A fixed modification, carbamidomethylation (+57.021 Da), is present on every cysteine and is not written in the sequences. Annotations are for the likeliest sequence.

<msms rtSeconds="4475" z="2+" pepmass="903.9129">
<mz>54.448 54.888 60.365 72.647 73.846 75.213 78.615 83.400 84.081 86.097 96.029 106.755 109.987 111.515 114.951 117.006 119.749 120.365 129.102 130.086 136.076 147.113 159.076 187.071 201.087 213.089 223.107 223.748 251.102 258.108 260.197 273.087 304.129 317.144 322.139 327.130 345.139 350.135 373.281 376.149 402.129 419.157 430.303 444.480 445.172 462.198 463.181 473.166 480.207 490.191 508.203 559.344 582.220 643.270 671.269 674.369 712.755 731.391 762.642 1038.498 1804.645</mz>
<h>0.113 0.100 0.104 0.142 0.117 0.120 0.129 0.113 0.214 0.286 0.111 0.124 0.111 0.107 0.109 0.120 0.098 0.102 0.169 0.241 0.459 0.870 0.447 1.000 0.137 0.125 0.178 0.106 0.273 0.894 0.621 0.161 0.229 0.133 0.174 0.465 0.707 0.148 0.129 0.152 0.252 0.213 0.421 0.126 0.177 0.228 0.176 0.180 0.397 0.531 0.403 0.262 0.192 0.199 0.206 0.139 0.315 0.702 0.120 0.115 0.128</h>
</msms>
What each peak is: y(1) (147.113), y(2) (260.197), y(3) (373.281), y(4) (430.303), y(5) (559.344), y(6) (674.369), y(7) (731.391), b(2) (187.071), b(3) (258.108), b(4) (345.139), b(5) (508.203), b(6) (671.269), y(1)-H2O (129.102), y(1)-NH3 (130.086), b(4)-H2O (327.130), b(5)-H2O (490.191), a(2) (159.076), a(4) (317.144), a(5) (480.207), a(6) (643.270), int EA (201.087), int SY-CO (223.107), int SY (251.102), int ASY-H2O (304.129), int ASY (322.139), immonium K-NH3 (84.081), immonium L/I (86.097), immonium Y (136.076)
Peptide call: GEASYYNYQGDEGLIK
Probability: 99%
Molecular formula: C80H115N19O29 | Mass error: +0.2 ppm | Share of listed intensity explained: 70% | Cleavages seen: 12 of 15 | Source protein: DUF427 domain-containing protein (CNAG_00711, J9VHI2) | Protein's organism: Cryptococcus neoformans | Stretches of unproven order: G1-E2, N7-Q9

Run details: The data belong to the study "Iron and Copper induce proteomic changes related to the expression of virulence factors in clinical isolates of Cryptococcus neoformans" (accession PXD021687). Organism of origin: Cryptococcus neoformans VNI. Conditions of this sample: strain: clinical isolate 2807 (VNI); material: cytoplasmic protein extract of yeast cells; medium: minimal medium. Enzyme: trypsin. MS instrument: Q Exactive HF.